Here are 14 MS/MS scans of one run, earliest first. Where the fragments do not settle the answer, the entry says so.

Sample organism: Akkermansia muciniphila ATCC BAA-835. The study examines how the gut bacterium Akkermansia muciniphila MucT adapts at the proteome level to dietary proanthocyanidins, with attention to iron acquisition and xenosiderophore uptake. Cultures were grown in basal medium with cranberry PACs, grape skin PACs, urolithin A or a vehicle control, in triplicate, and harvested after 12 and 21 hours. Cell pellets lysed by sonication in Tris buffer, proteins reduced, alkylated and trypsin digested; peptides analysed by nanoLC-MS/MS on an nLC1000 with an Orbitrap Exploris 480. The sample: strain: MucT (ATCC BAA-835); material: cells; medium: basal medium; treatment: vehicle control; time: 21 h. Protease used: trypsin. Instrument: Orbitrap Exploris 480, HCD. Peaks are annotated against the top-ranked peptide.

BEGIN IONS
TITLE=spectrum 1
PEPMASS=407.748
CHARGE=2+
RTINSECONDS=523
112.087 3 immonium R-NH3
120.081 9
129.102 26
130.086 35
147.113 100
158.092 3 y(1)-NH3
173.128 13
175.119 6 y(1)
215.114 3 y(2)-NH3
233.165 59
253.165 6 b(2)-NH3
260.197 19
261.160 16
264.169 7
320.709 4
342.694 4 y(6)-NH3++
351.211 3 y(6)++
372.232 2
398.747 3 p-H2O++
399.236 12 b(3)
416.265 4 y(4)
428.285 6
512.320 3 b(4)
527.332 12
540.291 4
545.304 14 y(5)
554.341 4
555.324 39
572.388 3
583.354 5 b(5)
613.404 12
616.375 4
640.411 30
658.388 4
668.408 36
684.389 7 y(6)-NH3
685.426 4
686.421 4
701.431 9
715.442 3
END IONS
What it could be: {"LREIAGR": "90%"}
PTMs: none
Chemical formula: C34H63N13O10
Monoisotopic mass: 813.4821 Da
Explained intensity: 14%
Bond coverage: 6 of 6
From protein: LicD family protein (Amuc_1746, B2UMK8)

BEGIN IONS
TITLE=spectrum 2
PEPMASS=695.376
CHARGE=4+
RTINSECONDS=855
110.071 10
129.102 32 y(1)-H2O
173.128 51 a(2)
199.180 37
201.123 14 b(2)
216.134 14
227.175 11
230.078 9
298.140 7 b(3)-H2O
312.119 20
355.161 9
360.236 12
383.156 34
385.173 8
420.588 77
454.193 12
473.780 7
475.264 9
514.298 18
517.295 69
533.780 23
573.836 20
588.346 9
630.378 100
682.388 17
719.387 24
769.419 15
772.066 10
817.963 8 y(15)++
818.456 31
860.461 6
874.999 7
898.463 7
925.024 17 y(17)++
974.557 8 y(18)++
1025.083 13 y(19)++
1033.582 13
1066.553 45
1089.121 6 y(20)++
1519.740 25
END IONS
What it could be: {"TVDNATQTVTIANKTTGEQTTLSKKK": "60%"}

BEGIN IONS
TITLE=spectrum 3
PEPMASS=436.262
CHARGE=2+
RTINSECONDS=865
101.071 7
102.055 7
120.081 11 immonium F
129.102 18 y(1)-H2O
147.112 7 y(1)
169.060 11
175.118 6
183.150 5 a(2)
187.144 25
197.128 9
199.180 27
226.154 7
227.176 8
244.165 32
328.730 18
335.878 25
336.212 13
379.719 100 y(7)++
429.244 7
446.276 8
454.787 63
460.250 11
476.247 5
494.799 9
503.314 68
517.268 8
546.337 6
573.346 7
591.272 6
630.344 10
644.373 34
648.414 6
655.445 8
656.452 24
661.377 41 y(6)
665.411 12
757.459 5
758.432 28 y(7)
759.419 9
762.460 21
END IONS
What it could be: {"LPGFRPGK": "85%"}
PTMs: none
Chemical formula: C41H66N12O9
Monoisotopic mass: 870.5076 Da
Explained intensity: 29%
Bond coverage: 3 of 7
From protein: Trigger factor (tig, B2UQZ3)

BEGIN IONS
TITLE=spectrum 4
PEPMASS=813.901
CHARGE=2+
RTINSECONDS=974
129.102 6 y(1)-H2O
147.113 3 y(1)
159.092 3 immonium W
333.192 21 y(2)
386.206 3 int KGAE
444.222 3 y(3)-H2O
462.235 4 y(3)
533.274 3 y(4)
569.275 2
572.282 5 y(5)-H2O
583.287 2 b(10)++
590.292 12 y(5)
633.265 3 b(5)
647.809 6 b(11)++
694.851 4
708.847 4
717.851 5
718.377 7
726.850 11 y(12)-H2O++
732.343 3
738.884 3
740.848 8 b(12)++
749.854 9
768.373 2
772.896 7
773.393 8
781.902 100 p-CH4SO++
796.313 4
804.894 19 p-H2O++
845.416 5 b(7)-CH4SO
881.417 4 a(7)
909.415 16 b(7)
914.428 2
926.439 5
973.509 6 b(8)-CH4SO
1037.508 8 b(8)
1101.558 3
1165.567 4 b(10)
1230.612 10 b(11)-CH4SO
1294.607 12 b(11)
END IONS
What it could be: {"RAM[+15.9949]EEYIKGAEWK": "99%"}
PTMs: oxidation on M3
Chemical formula: C72H111N19O22S
Monoisotopic mass: 1625.7872 Da
Explained intensity: 80%
Bond coverage: 7 of 12
From protein: Uncharacterized protein (Amuc_1656, B2UM31)

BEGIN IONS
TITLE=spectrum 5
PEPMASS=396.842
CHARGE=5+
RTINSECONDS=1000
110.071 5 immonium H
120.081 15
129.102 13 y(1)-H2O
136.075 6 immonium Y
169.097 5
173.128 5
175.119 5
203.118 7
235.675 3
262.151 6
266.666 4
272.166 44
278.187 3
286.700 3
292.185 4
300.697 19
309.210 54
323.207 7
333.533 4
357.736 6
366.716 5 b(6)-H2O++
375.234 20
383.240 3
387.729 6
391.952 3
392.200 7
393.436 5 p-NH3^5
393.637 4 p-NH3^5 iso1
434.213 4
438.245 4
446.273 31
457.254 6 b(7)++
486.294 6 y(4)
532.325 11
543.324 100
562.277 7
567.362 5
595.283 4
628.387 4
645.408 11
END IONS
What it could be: {"LRSQKHYLQLVKPELK": "60%"}
Probable second peptide in the scan: KKQLFPAISR [z=3] - 175.119 [y(1)], 262.151 [y(2)], 375.234 [y(3)], 446.273 [y(4)], 543.324 [y(5)], 645.408 [b(5)]

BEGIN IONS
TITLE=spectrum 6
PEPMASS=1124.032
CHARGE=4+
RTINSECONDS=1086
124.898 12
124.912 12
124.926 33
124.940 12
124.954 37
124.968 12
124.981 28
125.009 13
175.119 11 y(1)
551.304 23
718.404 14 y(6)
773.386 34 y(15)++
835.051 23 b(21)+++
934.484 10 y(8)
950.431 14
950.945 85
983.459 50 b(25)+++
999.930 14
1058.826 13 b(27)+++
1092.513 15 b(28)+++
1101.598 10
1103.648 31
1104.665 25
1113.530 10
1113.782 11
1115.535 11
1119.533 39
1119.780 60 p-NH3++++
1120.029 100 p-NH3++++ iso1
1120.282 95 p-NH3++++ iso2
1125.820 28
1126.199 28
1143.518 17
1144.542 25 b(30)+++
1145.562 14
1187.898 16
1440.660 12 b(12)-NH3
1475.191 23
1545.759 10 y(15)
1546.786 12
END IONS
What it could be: {"ESFRPNRNAEQQERHEQHGGDVFAQPETVGGASEGPFNKR": "60%"}

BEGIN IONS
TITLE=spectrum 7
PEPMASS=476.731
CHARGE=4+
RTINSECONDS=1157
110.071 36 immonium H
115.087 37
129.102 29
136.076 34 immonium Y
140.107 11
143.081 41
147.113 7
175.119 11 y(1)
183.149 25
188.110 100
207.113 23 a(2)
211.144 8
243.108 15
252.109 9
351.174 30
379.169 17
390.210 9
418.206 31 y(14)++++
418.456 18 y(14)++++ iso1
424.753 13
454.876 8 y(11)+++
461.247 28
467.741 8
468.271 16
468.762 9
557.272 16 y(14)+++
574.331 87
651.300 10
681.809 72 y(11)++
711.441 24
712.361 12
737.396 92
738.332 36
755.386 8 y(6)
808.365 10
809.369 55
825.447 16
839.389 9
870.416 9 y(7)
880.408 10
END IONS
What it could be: {"YAPPIPEEHDSYCVKR": "90%"}
PTMs: none
Chemical formula: C85H126N22O26S
Monoisotopic mass: 1902.8934 Da
Explained intensity: 26%
Bond coverage: 5 of 15
From protein: Uncharacterized protein (Amuc_0283, B2UMR9)

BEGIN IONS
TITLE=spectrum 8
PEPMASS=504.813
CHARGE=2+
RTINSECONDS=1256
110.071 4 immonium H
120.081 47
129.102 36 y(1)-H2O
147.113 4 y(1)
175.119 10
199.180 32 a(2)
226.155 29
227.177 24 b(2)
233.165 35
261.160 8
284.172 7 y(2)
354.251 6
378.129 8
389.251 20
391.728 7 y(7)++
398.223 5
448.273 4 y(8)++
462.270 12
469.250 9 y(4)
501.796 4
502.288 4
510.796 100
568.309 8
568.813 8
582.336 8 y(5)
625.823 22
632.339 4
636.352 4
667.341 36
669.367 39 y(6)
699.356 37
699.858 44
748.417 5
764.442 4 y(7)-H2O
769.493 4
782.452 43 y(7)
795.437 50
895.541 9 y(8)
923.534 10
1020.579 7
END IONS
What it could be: {"ILISLGQHK": "99%"}
PTMs: none
Chemical formula: C46H81N13O12
Monoisotopic mass: 1007.6128 Da
Explained intensity: 30%
Bond coverage: 7 of 8
From protein: exo-alpha-sialidase (Amuc_1547, B2ULI1)
Probable second peptide in the scan: LFDDPKKYDLTR [z=3] - 175.119 [y(1)], 261.160 [b(2)], 389.251 [y(3)], 667.341 [y(5)], 795.437 [y(6)], 923.534 [y(7)], 1020.579 [y(8)]

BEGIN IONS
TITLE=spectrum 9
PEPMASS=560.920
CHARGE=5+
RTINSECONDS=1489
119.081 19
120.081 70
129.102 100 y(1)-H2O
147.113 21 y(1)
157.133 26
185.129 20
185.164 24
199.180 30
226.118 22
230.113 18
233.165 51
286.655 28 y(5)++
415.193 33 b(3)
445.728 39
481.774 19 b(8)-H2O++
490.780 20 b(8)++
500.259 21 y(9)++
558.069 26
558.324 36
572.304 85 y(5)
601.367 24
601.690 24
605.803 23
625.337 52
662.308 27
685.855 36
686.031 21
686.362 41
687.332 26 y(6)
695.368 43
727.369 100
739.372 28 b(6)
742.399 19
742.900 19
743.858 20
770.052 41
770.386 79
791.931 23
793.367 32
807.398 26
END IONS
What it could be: {"REEPINKLAAVTRPLLPSKDPAQEK": "90%"}
PTMs: none
Chemical formula: C123H210N36O38
Monoisotopic mass: 2799.5607 Da
Explained intensity: 27%
Bond coverage: 7 of 24
From protein: Uncharacterized protein (Amuc_0464, B2UNJ0)

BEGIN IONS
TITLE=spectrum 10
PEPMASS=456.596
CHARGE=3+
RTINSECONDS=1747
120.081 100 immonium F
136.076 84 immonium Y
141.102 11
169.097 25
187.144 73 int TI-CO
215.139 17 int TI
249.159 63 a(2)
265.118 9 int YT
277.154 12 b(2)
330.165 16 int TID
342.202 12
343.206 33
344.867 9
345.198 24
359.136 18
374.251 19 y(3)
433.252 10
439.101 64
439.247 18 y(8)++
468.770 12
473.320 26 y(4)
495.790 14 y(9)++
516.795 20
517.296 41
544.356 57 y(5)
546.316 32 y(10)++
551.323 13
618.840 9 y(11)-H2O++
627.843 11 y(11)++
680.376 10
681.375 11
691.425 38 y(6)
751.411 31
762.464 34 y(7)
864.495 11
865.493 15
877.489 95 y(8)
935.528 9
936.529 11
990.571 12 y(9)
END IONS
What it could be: {"LYTIDAFAVARK": "99%"}
PTMs: none
Chemical formula: C64H102N16O17
Monoisotopic mass: 1366.7609 Da
Explained intensity: 66%
Bond coverage: 9 of 11
From protein: Pyruvate flavodoxin/ferredoxin oxidoreductase domain protein (Amuc_0799, B2UQ98)
Probable second peptide in the scan: EGFPAIAETFRK [z=3] - 680.376 [y(5)], 751.411 [y(6)], 864.495 [y(7)], 935.528 [y(8)]

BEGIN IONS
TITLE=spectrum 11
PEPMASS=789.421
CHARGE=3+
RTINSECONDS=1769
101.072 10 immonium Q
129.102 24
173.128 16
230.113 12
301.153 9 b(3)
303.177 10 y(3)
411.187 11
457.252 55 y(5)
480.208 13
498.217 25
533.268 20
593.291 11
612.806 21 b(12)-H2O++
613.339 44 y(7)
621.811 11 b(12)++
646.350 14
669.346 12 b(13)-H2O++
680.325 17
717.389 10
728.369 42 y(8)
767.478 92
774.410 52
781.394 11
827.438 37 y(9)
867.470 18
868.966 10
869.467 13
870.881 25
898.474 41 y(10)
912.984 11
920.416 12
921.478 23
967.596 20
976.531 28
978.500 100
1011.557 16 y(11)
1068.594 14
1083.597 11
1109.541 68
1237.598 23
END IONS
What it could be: {"TAQLKEPVCQGSLLAVDGVPGAGR": "90%"}
PTMs: none
Chemical formula: C101H172N30O33S
Monoisotopic mass: 2365.2424 Da
Explained intensity: 30%
Bond coverage: 9 of 23
From protein: exo-alpha-sialidase (Amuc_1835, B2UN42)
Probable second peptide in the scan: LGATQMGFGAITEQR [z=2] - 533.268 [y(4)], 646.350 [y(5)], 717.389 [y(6)], 774.410 [y(7)], 921.478 [y(8)], 978.500 [y(9)], 1109.541 [y(10)], 1237.598 [y(11)]

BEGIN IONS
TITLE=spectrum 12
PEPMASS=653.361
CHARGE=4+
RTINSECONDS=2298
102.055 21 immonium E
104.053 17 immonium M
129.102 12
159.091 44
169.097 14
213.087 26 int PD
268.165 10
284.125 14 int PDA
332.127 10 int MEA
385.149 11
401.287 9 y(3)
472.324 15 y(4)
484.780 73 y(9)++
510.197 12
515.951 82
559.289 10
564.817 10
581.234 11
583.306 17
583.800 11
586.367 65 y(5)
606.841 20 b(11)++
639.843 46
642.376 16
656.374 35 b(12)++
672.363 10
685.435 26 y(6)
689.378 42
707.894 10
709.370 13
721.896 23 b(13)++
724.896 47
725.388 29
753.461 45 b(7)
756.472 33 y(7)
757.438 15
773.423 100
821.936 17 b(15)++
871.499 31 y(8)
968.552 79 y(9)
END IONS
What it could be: {"VRVLDGIKMEAVMAEPDAVNALIR": "90%"}
PTMs: none
Chemical formula: C113H196N32O34S2
Monoisotopic mass: 2609.4033 Da
Explained intensity: 49%
Bond coverage: 11 of 23
From protein: GreA/GreB family elongation factor (Amuc_0531, B2UNZ9)

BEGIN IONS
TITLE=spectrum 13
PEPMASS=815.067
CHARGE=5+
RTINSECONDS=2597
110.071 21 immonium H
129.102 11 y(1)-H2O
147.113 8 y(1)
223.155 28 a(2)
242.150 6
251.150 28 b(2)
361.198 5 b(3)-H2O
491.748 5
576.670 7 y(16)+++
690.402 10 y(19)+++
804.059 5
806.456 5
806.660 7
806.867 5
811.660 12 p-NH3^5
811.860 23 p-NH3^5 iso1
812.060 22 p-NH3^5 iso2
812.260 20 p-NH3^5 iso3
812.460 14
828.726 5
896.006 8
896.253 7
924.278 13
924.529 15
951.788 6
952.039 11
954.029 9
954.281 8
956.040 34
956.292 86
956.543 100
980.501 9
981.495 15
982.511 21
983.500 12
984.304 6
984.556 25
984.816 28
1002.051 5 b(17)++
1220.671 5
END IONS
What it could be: {"HIQLTLSRPKLEQLTEDLLDRTRKPVLDCIAASGLK": "60%"}

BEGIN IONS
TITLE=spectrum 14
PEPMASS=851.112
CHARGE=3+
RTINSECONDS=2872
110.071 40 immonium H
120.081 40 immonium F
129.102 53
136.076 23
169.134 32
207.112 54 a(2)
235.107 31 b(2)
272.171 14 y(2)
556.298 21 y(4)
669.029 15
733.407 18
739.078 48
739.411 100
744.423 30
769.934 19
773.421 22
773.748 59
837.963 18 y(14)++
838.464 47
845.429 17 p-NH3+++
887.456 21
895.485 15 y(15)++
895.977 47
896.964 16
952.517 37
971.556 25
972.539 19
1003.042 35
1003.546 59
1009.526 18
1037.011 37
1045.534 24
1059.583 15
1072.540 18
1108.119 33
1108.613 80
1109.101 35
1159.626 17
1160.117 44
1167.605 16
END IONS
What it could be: {"SFCPLTLDHALVNSIIRDFHPR": "60%"}